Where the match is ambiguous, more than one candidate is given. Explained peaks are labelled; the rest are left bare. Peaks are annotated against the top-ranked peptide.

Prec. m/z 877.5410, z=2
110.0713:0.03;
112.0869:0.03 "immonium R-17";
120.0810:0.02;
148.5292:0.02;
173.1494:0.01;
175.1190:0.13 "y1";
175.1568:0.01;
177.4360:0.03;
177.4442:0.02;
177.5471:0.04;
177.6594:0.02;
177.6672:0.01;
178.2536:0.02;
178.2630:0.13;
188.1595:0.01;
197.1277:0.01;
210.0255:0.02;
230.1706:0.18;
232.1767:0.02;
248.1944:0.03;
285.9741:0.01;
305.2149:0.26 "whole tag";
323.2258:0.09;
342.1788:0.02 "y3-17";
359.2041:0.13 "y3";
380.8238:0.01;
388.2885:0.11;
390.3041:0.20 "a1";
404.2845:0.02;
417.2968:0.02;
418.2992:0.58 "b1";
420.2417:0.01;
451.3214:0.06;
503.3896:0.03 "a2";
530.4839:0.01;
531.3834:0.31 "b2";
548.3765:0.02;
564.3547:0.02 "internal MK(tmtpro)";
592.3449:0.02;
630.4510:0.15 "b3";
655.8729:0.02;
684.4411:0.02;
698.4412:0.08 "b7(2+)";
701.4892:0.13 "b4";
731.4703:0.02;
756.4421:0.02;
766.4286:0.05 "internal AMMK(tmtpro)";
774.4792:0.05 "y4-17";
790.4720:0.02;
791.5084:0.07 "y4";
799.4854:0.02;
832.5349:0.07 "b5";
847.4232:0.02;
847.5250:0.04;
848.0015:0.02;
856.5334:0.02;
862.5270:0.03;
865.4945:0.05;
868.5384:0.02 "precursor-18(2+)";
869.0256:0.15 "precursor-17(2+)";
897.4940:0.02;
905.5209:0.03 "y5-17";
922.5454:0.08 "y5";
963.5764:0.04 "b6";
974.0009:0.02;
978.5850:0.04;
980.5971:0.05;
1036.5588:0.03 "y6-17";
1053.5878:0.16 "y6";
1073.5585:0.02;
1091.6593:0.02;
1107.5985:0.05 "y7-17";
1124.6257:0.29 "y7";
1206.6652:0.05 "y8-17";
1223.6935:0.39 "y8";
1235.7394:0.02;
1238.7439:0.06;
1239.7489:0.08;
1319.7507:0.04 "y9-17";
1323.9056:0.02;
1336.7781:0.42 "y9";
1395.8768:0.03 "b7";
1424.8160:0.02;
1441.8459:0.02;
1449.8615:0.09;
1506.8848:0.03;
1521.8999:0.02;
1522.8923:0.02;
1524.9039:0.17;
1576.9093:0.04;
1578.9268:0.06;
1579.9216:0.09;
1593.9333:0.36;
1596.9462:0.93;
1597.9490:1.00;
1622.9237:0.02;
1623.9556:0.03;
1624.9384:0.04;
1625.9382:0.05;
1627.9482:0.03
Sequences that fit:
1. (tmtpro)-LIVAMMK(tmtpro)PSR | confident, 99%
Mods: a TMTpro tag on the N-terminus and a TMTpro tag on K7 | Chemical formula: C66[13C]14H142N16[15N]4O18S2 | Calculated monoisotopic mass: 1753.0603 Da | Bonds covered: 8 of 9 | Protein match: Annexin A5 (Anxa5, P48036) | Protein positions: 78-87 | Protein's organism: Mus musculus | Neutral mass: 1753.067 Da | Order not shown by the fragments: P8-S9

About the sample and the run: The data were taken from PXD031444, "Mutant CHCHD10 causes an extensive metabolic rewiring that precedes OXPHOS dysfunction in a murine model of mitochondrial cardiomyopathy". Sample species: Mus musculus. The sample: material: heart. Protease: trypsin. How were the spectra acquired? On Orbitrap Fusion Lumos, using HCD.